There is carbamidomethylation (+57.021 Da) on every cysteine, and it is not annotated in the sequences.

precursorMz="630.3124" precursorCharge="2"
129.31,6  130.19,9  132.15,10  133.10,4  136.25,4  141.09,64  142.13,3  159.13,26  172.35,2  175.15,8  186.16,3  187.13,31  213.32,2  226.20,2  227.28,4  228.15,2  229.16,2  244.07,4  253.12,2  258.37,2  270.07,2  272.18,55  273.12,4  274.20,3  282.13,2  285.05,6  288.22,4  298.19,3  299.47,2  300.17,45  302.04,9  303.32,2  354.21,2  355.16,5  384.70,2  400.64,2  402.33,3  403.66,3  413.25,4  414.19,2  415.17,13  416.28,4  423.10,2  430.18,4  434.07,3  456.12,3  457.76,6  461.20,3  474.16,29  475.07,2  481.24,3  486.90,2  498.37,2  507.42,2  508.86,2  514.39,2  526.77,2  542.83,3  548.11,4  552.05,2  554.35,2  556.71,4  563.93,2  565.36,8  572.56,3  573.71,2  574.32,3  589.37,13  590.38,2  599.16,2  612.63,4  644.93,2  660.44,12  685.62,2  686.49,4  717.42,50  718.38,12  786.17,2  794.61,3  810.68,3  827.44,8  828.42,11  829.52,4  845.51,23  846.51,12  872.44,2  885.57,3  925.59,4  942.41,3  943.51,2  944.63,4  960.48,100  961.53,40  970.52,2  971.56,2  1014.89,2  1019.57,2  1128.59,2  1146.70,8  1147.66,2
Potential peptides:
* LWDQGADWLR	99%
Precursor error: +0.6 ppm
Intensity explained: 59%
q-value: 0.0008
Protein's organism: Methylorubrum extorquens
Residues whose order the peaks leave open: L1-W2
Explained peaks: y1 (175.15), y2 (288.22), y3 (474.16), y4 (589.37), y5 (660.44), y6 (717.42), y7 (845.51), y8 (960.48), b2 (300.17), b3 (415.17), y7-H2O (827.44), y7-NH3 (828.42), y8-H2O (942.41), y9-H2O (1128.59), b2-H2O (282.13), a2 (272.18), imm W (159.13), b3 iso1 (416.28), y3 iso1 (475.07), y4 iso1 (590.38), y6 iso1 (718.38), y7-NH3 iso1 (829.52), y7 iso1 (846.51), y8 iso1 (961.53)

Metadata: The sample originates from Methylorubrum extorquens PA1. Cells lysed in 8 M urea by sonication, reduced with TCEP, alkylated with iodoacetamide, trypsin-digested, C18-desalted; nanoLC on a 50 cm EASY-Spray C18 column, Orbitrap Fusion DDA top-speed with HCD and ion-trap MS2. Experimental condition: strain: PA1; material: bacterial cells. Digested with trypsin. MS instrument: Orbitrap Fusion | fragmentation: HCD. Fragment tolerance: 0.5 m/z.